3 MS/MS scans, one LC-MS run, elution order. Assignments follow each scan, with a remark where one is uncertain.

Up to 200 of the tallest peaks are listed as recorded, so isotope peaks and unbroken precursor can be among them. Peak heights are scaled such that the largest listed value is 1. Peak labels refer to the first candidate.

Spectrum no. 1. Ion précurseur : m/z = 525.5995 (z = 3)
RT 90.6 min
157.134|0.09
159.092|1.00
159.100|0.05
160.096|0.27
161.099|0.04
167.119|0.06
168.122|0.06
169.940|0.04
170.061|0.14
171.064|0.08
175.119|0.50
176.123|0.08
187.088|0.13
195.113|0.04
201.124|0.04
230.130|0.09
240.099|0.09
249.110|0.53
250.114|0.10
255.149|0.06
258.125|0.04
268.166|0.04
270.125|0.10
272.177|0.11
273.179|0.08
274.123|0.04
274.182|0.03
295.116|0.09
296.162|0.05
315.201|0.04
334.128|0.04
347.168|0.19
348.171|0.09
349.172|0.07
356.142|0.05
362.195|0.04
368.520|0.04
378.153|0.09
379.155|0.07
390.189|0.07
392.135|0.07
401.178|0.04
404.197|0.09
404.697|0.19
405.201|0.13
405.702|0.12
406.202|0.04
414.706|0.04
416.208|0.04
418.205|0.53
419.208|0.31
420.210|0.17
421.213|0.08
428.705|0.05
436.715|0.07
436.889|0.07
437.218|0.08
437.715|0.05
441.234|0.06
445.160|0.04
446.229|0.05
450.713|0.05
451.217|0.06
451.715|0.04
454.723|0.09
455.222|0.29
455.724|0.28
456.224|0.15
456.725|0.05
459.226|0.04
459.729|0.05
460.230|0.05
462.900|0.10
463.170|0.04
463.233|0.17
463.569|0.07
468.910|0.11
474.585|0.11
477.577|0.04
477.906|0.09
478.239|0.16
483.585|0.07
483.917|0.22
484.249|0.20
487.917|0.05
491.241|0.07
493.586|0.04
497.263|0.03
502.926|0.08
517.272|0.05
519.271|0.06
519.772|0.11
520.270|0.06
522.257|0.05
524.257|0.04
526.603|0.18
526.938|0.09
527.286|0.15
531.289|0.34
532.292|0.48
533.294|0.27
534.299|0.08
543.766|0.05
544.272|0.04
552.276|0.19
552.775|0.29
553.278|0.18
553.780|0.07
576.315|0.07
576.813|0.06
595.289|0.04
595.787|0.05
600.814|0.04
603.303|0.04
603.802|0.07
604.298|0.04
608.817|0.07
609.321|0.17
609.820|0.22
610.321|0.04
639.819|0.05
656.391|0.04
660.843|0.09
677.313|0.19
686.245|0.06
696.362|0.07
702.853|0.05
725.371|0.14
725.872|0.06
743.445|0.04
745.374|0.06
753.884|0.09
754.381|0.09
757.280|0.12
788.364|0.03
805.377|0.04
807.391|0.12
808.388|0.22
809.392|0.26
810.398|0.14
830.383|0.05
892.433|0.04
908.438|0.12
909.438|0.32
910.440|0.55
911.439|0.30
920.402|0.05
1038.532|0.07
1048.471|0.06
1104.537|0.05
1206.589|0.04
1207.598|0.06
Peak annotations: none
Likeliest peptide: not identified

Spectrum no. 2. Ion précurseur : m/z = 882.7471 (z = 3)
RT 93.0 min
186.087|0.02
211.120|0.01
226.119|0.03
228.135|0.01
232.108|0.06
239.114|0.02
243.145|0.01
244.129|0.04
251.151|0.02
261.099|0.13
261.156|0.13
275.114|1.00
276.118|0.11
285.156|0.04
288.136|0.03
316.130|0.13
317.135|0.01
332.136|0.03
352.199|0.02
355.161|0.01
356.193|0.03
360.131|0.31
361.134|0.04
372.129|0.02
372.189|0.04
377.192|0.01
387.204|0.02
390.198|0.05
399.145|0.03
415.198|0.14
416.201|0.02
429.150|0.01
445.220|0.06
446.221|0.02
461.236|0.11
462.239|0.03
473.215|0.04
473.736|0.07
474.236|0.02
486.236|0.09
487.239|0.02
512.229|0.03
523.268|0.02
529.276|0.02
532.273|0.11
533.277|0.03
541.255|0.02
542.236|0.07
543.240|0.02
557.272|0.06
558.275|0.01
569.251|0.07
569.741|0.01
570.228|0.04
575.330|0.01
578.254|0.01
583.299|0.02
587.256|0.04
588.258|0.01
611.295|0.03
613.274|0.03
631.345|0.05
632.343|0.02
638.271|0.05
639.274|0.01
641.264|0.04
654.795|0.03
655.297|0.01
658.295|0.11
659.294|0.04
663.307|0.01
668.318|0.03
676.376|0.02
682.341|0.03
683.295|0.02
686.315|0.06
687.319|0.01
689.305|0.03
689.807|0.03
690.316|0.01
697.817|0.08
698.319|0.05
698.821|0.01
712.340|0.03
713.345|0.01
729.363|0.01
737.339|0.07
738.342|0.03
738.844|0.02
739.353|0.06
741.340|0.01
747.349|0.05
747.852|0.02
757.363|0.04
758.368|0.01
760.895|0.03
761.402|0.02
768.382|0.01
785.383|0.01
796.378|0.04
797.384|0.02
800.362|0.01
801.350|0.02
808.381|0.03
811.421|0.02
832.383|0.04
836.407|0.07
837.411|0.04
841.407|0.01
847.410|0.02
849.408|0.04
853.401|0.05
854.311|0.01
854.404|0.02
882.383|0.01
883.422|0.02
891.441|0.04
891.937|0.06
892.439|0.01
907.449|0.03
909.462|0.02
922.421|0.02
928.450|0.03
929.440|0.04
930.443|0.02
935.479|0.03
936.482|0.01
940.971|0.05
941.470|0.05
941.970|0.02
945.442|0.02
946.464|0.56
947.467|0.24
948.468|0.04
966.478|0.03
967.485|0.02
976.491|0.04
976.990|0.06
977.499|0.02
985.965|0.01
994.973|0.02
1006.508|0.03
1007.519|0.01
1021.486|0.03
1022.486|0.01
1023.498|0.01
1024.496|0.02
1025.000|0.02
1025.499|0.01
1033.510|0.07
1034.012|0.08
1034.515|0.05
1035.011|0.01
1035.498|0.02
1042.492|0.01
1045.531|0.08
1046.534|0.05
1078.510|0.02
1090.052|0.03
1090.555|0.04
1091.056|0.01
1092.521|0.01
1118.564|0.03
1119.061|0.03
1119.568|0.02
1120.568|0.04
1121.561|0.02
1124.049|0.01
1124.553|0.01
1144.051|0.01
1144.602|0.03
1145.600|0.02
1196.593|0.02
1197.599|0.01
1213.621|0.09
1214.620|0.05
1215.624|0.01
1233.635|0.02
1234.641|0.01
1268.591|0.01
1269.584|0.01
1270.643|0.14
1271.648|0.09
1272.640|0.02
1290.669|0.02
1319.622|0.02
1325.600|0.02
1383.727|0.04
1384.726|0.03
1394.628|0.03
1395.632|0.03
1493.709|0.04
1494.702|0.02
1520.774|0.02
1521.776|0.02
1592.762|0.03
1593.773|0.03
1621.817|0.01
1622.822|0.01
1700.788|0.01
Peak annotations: none
Likeliest peptide: no confident match

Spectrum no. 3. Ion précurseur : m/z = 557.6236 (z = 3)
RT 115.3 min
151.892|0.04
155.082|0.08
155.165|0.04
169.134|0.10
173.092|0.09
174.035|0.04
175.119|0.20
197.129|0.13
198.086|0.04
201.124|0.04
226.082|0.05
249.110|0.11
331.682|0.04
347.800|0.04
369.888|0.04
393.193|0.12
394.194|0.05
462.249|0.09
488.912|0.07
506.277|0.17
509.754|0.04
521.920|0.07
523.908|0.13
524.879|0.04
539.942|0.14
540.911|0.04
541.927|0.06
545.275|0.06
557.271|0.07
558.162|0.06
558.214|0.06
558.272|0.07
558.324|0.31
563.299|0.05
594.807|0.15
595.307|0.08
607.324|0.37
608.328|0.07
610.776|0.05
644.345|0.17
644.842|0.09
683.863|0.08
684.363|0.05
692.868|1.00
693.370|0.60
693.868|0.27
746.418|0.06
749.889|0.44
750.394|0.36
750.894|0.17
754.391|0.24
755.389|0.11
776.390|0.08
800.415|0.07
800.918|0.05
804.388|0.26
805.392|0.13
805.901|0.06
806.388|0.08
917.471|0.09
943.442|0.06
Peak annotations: none
Likeliest peptide: unknown

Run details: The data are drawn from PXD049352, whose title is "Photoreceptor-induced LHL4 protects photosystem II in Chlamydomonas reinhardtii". The biological material was derived from Chlamydomonas reinhardtii. For digestion, trypsin was used. Source instrument: Orbitrap Exploris 480.